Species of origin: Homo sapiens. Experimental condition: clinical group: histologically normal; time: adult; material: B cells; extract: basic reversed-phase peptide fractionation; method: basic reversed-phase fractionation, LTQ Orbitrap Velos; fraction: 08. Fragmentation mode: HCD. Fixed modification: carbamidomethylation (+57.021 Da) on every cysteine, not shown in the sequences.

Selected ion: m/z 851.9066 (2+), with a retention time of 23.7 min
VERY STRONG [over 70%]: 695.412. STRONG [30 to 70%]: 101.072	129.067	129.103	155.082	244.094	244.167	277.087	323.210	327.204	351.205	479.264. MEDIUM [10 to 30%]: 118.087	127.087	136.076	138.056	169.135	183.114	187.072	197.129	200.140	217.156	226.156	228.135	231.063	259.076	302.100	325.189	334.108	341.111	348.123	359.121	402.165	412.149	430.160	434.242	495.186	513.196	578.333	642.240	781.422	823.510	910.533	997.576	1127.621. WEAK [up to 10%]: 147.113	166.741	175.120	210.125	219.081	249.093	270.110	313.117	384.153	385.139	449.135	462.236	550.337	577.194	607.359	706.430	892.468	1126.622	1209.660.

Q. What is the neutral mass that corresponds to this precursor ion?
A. Applying (m/z − 1.00728) × 2 yields 1701.799 Da.

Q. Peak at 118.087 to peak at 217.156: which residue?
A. Observed difference: 99.069. Matching residue: valine (V). Residue mass: 99.068.

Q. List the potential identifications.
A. GADDAM(ox)ESSKPGPVQVV
Est. probability: 99%

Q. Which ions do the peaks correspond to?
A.
101.072  a2
118.087  y1
129.067  b2
217.156  y2
244.094  b3
302.100  int. ADD
325.189  int. PVQ
327.204  y3-H2O
334.108  int. DAM(ox)
341.111  b4-H2O
348.123  int. AM(ox)E
351.205  int. PGPV
359.121  b4
402.165  a5
412.149  b5-H2O
430.160  b5
449.135  int. DDAM(ox)
479.264  int. PGPVQ
513.196  b6-CH4SO
577.194  b6
578.333  int. PGPVQV
642.240  b7-CH4SO
695.412  y7
823.510  y8
910.533  y9
997.576  y10
1126.622  y11
1127.621  y11 M+1
1209.660  y12-CH4SO

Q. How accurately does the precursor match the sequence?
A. Using the theoretical m/z of 851.9013, one obtains an error of +6.3 ppm.